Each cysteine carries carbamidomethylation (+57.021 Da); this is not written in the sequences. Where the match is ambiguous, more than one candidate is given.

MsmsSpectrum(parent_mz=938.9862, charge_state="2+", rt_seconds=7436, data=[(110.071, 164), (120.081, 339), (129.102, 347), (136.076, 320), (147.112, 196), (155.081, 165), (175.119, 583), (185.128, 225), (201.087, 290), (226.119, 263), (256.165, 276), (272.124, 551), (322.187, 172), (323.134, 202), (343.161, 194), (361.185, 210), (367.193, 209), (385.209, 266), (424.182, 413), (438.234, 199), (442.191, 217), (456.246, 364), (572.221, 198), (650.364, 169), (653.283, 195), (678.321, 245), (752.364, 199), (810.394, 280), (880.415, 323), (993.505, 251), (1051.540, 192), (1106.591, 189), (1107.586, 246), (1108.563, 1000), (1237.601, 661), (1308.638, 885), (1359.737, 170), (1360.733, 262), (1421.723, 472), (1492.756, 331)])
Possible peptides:
1. EAALALAEGLQCGSALFR | firm
PTMs: only the fixed ones
Elemental formula: C81H133N23O26S
Mass error: +3.5 ppm
Neutral mass: 1875.958 Da
Residues the ladder does not order: E1-A2, L10-Q11, G13-L16
Peaks accounted for: y10 1108.563, y12 1308.638, y11 1237.601, y1 175.119, b3 272.124, y13 1421.723, b5 456.246, immonium F 120.081, y14 1492.756, b2 201.087, y7 810.394, int(AAL) 256.165, b4 385.209, int(AL) 185.128, b5-H2O 438.234, y9 1051.540, y2 322.187, y6 650.364

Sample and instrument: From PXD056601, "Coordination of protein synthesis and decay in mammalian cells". Sample organism: Mus musculus. FASP digestion (TCEP reduction, iodoacetamide alkylation, trypsin/LysC), C18 StageTip desalting; nanoLC on 50 cm C18 column, 150 min gradient, Orbitrap Exploris 480, data-dependent HCD acquisition, label-free quantification. Proteins were proteolysed with trypsin. These are HCD spectra acquired on Orbitrap Exploris 480.